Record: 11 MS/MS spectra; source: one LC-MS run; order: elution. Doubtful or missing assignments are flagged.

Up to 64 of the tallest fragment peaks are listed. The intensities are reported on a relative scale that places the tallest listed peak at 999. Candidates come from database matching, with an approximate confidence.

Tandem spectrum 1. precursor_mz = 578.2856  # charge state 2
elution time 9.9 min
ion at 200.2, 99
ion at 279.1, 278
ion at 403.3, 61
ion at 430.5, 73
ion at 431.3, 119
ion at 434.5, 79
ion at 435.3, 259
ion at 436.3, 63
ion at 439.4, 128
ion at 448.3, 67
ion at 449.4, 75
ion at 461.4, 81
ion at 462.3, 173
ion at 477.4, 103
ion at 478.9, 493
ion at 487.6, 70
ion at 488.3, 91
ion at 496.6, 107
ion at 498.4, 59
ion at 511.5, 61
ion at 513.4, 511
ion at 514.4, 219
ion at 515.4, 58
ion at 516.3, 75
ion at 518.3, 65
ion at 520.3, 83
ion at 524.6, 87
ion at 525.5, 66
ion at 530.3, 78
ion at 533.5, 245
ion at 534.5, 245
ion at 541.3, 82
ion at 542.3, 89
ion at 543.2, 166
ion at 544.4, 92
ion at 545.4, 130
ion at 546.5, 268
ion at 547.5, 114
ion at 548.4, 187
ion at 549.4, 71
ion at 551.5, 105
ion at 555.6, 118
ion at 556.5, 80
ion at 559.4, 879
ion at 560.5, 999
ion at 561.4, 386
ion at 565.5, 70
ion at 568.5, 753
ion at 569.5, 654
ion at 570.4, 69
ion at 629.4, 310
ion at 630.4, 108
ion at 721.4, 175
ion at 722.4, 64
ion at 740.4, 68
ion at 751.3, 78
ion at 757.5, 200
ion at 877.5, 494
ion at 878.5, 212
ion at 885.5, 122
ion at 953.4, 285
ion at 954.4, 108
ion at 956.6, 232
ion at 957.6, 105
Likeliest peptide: AQAQQGHRPY [99%]
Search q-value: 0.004
Observed mass: 1154.557 Da
Peak assignments:
279.1: y2+
435.3: y3+
629.4: y5+
757.5: y6+
885.5: y7+
478.9: y8++
200.2: b2+
721.4: b7+
877.5: b8+
740.4: y6-NH3+
956.6: y8+ or b9-H2O+
436.3: y3+ M+1
630.4: y5+ M+1
722.4: b7+ M+1
878.5: b8+ M+1

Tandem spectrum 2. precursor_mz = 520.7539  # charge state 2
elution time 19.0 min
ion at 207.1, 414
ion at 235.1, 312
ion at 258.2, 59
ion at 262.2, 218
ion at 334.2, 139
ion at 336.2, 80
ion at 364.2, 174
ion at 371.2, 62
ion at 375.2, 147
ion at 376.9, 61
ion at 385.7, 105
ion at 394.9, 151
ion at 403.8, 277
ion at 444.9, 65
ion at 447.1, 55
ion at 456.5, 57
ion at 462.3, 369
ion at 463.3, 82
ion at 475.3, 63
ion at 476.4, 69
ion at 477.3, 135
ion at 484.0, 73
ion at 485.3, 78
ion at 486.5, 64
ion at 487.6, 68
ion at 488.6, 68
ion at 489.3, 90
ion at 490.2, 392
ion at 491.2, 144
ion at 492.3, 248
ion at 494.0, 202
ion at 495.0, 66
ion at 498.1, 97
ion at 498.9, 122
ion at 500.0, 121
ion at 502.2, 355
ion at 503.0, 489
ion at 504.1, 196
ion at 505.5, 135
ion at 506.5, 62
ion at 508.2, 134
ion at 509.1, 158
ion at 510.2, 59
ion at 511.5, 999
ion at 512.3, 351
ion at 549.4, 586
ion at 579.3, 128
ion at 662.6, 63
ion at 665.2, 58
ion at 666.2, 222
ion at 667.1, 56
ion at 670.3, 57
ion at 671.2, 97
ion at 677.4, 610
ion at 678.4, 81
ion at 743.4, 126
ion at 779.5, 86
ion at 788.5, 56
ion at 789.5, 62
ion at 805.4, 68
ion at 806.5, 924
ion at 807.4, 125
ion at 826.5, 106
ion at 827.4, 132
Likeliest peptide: SFQ[Deamidated]QSSLSR [98%]
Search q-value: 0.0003
Observed mass: 1039.493 Da
Peak assignments:
262.2: y2+
375.2: y3+
462.3: y4+
549.4: y5+
677.4: y6+
806.5: y7+
403.8: y7++
477.3: y8++
235.1: b2+
364.2: b3+
492.3: b4+
579.3: b5+
779.5: b7+
788.5: y7-H2O+
789.5: y7-NH3+
475.3: b4-NH3+
207.1: a2+
336.2: a3+
511.5: prec-H2O++
463.3: y4+ M+1
678.4: y6+ M+1
807.4: y7+ M+1

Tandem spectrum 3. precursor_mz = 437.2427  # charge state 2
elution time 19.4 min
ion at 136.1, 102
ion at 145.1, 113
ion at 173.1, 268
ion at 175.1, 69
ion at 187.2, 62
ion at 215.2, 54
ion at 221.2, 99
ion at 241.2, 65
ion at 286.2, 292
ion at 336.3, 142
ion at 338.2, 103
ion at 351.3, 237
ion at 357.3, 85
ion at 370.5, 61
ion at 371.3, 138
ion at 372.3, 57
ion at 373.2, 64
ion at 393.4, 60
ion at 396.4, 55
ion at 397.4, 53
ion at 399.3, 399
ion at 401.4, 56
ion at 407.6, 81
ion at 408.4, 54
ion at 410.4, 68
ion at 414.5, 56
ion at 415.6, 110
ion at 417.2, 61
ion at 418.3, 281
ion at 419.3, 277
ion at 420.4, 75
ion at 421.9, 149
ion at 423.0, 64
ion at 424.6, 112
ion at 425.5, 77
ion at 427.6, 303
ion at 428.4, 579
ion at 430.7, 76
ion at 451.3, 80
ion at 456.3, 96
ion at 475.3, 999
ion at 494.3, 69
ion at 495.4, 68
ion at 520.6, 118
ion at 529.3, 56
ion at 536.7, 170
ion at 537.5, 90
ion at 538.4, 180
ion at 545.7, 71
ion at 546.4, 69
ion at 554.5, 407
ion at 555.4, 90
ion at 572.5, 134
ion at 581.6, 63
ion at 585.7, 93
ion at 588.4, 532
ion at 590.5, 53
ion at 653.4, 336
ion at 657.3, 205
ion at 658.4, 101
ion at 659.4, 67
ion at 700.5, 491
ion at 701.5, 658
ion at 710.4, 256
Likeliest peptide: TALLGGGQ[Deamidated]R [95%]
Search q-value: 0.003
Observed mass: 872.471 Da
Peak assignments:
175.1: y1+
418.3: y4+
475.3: y5+
588.4: y6+
701.5: y7+
351.3: y7++
173.1: b2+
286.2: b3+
399.3: b4+
456.3: b5+
145.1: a2+
371.3: a4+
428.4: prec-H2O++

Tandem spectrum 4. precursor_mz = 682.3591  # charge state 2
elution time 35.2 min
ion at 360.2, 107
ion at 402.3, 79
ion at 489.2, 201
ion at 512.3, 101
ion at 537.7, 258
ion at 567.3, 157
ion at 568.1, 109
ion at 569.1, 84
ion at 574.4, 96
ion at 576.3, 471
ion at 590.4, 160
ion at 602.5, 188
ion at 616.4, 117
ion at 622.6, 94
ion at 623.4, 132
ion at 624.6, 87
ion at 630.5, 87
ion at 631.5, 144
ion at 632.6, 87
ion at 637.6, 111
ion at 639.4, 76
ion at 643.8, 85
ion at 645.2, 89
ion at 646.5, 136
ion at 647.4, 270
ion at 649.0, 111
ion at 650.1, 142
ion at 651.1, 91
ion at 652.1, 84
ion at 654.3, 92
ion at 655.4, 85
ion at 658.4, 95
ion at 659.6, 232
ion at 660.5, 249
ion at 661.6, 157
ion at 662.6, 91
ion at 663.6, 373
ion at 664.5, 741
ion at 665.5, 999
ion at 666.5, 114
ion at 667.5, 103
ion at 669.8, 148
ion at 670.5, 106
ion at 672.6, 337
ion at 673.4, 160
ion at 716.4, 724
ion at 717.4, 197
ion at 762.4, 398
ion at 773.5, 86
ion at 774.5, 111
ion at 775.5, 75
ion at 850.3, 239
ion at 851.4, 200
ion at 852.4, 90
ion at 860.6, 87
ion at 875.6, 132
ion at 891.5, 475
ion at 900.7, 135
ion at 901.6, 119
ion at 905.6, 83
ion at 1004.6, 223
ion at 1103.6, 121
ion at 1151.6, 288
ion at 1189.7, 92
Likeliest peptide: LVFLEDGTSQVR [90%]
Observed mass: 1362.704 Da
Peak assignments:
402.3: y3+
489.2: y4+
590.4: y5+
647.4: y6+
762.4: y7+
891.5: y8+
1004.6: y9+
1151.6: y10+
576.3: y10++
360.2: b3+
602.5: b5+
774.5: b7+
875.6: b8+
1189.7: b11+
574.4: a5+

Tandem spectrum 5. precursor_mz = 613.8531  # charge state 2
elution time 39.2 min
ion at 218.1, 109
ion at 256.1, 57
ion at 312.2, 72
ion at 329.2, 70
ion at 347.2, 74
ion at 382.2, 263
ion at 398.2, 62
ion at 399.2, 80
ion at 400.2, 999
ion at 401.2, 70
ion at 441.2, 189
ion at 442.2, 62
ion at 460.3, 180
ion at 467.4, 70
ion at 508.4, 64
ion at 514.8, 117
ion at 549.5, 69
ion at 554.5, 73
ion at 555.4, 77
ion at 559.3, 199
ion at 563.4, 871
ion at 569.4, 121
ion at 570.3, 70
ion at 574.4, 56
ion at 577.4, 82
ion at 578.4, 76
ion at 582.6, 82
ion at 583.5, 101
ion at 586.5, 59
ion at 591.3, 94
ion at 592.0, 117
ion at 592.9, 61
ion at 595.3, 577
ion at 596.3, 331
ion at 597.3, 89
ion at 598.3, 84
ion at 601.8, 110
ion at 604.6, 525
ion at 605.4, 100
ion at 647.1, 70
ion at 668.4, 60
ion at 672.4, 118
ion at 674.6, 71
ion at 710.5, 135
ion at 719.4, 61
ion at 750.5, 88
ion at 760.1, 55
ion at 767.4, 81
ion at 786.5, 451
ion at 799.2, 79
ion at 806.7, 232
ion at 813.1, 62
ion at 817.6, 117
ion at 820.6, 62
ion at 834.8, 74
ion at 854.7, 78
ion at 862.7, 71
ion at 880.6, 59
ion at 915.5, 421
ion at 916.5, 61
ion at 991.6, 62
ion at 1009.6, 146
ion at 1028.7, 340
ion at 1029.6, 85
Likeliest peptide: TPLENLVLQ[Deamidated]AK [99%]
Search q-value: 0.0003
Observed mass: 1225.692 Da
Peak assignments:
218.1: y2+
347.2: y3+
460.3: y4+
559.3: y5+
672.4: y6+
786.5: y7+
915.5: y8+
1028.7: y9+
514.8: y9++
563.4: y10++
312.2: b3+
441.2: b4+
555.4: b5+
668.4: b6+
767.4: b7+
880.6: b8+
1009.6: b9+
329.2: y3-H2O+
750.5: b7-NH3+
862.7: b8-H2O+
991.6: b9-H2O+
604.6: prec-H2O++
916.5: y8+ M+1
1029.6: y9+ M+1

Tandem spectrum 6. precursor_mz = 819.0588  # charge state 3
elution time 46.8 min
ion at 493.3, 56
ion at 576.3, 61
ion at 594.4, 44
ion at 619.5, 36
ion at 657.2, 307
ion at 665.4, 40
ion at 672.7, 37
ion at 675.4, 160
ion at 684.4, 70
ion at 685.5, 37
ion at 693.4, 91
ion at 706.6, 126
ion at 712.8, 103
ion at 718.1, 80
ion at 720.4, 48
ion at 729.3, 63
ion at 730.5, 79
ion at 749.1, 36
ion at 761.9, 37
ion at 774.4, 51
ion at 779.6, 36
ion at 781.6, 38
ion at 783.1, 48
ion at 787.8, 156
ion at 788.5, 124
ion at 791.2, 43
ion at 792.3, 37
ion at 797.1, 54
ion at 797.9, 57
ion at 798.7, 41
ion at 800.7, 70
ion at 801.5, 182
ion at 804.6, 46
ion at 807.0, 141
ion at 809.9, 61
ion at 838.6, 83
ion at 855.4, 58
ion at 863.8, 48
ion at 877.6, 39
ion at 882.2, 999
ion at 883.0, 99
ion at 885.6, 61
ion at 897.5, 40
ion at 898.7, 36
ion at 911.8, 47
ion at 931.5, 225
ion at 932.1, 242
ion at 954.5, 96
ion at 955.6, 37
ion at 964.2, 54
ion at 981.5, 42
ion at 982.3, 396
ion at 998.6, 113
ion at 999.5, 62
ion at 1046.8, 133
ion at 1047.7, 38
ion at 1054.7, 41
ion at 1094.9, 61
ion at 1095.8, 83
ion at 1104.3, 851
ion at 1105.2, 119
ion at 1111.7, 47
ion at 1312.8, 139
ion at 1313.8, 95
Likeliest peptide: TFDETVSTYVPLAQQ[Deamidated]VEDFHK [50%]; else TFDETVSTYVPLAQ[Deamidated]QVEDFHK [50%]
Same sequence; the site is what is uncertain.
Observed mass: 2454.155 Da
Peak assignments under the best match:
675.4: y5+
774.4: y6+
1312.8: y11+
657.2: y11++
706.6: y12++
787.8: y13++
838.6: y14++
882.2: y15++
931.5: y16++
982.3: y17++
1046.8: y18++
1104.3: y19++
493.3: b4+
594.4: b5+
693.4: b6+
712.8: b13++
885.6: y7-H2O+
576.3: b5-H2O+
1313.8: y11+ M+1

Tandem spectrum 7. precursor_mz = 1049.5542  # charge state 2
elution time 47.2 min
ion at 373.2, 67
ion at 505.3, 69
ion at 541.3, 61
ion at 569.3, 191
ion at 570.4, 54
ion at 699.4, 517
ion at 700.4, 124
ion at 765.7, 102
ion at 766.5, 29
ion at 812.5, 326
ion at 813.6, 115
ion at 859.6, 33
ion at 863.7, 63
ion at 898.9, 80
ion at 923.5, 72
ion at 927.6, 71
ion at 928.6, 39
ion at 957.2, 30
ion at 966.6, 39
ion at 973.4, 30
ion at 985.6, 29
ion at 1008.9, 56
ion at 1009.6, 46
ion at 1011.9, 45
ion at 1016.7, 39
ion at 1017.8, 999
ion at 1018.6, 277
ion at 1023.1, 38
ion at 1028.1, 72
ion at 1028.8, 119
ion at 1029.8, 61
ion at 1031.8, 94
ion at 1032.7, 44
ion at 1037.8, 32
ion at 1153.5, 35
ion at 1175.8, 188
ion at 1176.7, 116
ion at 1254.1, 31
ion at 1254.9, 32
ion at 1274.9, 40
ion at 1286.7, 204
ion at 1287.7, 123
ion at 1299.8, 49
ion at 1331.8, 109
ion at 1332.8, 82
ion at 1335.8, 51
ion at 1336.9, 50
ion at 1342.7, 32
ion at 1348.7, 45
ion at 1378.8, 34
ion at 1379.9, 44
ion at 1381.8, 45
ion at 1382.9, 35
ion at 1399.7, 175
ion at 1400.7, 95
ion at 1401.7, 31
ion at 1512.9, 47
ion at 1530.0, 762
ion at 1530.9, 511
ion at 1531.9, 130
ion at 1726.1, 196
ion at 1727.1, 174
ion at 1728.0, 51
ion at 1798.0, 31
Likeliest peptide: PGM[Oxidation]APVPTGVFTDIPISNIR [75%]; else P[Oxidation]GMAPVPTGVFTDIPISNIR [20%]
Same sequence; the site is what is uncertain.
Observed mass: 2097.094 Da
Peak assignments under the best match:
699.4: y6+
812.5: y7+
927.6: y8+
1028.8: y9+
1175.8: y10+
1274.9: y11+
1331.8: y12+
1530.0: y14+
765.7: y14++
1726.1: y16+
863.7: y16++
373.2: b4+
569.3: b6+
923.5: b10+
1286.7: b13+
1399.7: b14+
1512.9: y14-NH3+
1153.5: b12-H2O+
1381.8: b14-H2O+
541.3: a6+
570.4: b6+ M+1
700.4: y6+ M+1
813.6: y7+ M+1
928.6: y8+ M+1
1029.8: y9+ M+1
1176.7: y10+ M+1
1287.7: b13+ M+1
1332.8: y12+ M+1
1382.9: b14-H2O+ M+1
1400.7: b14+ M+1
1530.9: y14+ M+1
1727.1: y16+ M+1

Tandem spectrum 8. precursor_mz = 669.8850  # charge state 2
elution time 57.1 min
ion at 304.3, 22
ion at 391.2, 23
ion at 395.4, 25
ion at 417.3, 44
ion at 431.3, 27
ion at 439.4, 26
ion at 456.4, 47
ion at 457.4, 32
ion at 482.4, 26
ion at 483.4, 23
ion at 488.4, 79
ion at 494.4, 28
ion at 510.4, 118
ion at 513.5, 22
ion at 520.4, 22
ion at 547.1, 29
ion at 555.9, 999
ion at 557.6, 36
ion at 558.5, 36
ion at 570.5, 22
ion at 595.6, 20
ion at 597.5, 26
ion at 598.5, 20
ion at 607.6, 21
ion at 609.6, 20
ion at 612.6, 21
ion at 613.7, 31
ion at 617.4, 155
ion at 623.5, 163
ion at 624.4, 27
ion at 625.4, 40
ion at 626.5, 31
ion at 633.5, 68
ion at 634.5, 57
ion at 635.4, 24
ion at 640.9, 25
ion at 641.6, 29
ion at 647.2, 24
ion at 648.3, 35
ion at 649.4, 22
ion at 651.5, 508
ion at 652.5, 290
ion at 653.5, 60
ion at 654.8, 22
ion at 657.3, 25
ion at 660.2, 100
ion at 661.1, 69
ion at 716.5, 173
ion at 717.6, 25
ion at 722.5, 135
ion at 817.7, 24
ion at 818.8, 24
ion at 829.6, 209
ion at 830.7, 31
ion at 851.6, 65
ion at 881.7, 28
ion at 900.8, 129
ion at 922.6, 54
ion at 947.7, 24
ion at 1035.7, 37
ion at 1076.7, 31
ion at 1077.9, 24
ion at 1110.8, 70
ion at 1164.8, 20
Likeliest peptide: IDPLALVQ[Deamidated]AIER [99%]
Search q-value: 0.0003
Observed mass: 1337.755 Da
Peak assignments:
304.3: y2+
417.3: y3+
488.4: y4+
617.4: y5+
716.5: y6+
829.6: y7+
900.8: y8+
1110.8: y10+
555.9: y10++
439.4: b4+
510.4: b5+
623.5: b6+
722.5: b7+
851.6: b8+
922.6: b9+
1035.7: b10+
1164.8: b11+
482.4: a5+
624.4: b6+ M+1
717.6: y6+ M+1
830.7: y7+ M+1

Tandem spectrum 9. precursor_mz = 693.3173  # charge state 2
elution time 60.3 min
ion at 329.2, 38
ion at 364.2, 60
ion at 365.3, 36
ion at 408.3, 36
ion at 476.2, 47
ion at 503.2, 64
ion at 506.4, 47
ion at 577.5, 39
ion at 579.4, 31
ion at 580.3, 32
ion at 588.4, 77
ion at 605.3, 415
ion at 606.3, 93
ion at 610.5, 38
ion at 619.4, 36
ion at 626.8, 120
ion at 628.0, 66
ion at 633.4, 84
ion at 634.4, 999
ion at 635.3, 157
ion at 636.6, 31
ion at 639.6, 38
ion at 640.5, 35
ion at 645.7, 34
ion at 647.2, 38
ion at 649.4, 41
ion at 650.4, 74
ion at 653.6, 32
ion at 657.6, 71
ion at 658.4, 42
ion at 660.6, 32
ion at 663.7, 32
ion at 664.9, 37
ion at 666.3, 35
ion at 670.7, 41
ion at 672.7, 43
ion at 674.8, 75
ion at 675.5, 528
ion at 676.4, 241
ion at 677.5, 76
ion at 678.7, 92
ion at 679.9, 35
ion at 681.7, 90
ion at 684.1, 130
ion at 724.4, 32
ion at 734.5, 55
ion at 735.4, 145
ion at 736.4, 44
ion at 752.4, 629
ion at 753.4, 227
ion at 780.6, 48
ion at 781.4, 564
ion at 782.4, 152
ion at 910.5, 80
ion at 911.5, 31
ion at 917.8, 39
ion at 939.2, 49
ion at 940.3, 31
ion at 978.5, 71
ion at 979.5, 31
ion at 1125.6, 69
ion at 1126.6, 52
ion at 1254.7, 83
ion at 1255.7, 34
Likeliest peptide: DVNFEFPEFQ[Deamidated]L [95%]
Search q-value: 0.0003
Observed mass: 1384.620 Da
Peak assignments:
408.3: y3+
634.4: y5+
781.4: y6+
910.5: y7+
329.2: b3+
476.2: b4+
605.3: b5+
752.4: b6+
978.5: b8+
1125.6: b9+
1254.7: b10+
588.4: b5-NH3+
734.5: b6-H2O+
735.4: b6-NH3+
606.3: b5+ M+1
635.3: y5+ M+1
736.4: b6-NH3+ M+1
753.4: b6+ M+1
782.4: y6+ M+1
911.5: y7+ M+1
979.5: b8+ M+1
1126.6: b9+ M+1
1255.7: b10+ M+1

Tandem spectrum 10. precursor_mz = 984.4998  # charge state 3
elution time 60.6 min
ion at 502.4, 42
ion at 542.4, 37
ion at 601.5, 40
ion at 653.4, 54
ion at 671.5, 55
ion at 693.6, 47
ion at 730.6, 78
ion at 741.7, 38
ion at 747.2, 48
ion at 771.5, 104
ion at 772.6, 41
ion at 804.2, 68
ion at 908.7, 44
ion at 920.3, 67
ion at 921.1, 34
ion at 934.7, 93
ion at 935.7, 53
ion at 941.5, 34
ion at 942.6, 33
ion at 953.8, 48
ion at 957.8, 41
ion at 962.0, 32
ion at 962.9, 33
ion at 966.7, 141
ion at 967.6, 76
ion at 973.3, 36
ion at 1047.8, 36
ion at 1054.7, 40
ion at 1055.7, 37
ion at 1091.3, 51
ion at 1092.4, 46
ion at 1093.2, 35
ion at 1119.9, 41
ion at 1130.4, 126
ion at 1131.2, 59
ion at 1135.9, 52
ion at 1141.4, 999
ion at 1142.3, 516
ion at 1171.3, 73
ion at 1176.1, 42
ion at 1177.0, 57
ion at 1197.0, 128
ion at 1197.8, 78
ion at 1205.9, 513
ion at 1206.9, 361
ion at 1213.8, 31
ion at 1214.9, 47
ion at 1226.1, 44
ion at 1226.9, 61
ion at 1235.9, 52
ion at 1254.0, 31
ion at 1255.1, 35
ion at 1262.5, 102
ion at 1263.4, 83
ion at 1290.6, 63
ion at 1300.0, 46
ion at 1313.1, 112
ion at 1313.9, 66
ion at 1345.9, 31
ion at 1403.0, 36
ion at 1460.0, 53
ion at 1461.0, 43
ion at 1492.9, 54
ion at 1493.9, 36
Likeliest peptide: LDVTIEPSEEPLFPADELYGIVGANLK, carrying a sodium ion in place of a proton (+21.982 Da) at an undetermined site [90%]
Observed mass: 2950.478 Da
Peak assignments:
502.4: y5+
601.5: y6+
771.5: y8+
934.7: y9+
1047.8: y10+
1460.0: y14+
730.6: y14++
804.2: y15++
1141.4: y21++
1205.9: y22++
1262.5: y23++
1313.1: y24++
542.4: b5+
671.5: b6+
1492.9: b13+
1197.0: y22-H2O++
772.6: y8+ M+1
935.7: y9+ M+1
1461.0: y14+ M+1
1493.9: b13+ M+1

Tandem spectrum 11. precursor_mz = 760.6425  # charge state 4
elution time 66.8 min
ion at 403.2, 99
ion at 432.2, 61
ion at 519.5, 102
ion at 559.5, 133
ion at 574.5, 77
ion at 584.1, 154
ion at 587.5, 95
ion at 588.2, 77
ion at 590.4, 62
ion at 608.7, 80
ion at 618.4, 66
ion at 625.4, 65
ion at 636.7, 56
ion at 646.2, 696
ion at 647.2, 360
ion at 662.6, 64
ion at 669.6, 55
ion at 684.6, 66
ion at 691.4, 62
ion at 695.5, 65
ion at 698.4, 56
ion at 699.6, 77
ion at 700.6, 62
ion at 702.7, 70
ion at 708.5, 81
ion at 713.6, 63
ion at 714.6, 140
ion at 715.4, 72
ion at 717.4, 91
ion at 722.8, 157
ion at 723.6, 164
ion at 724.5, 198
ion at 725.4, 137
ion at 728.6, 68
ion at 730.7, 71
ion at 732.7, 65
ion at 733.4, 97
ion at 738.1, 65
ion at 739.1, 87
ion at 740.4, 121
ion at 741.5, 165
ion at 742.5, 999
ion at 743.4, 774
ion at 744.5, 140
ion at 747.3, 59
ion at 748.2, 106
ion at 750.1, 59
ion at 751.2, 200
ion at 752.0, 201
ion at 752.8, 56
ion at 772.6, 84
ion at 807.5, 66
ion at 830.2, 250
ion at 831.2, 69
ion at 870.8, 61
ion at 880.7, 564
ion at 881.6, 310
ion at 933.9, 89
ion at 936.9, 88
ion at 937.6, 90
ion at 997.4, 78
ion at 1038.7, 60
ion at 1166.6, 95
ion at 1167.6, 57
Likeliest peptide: LQVEHTVTEEITDVDLVHAQIHVAEGR via the M+1 peak [70%]
Observed mass: 3038.541 Da (M+1 peak)
Peak assignments:
432.2: y4+
559.5: y10++
722.8: y13++
772.6: y14++
830.2: y15++
880.7: y16++
587.5: y16+++
708.5: b6+
807.5: b7+
519.5: b9++
1166.6: b10+
584.1: b10++
748.2: b13++
936.9: y17++ or b25+++
1167.6: b10+ M+1

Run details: This one is from Homo sapiens. The sample: strain: HEK293T; material: cells; treatment: bait: MALAT1-targeting guide RNA; method: CARPID proximity labelling, LC-MS/MS. The peptides result from digestion with trypsin. Expect fragment mass errors of up to 0.5 m/z.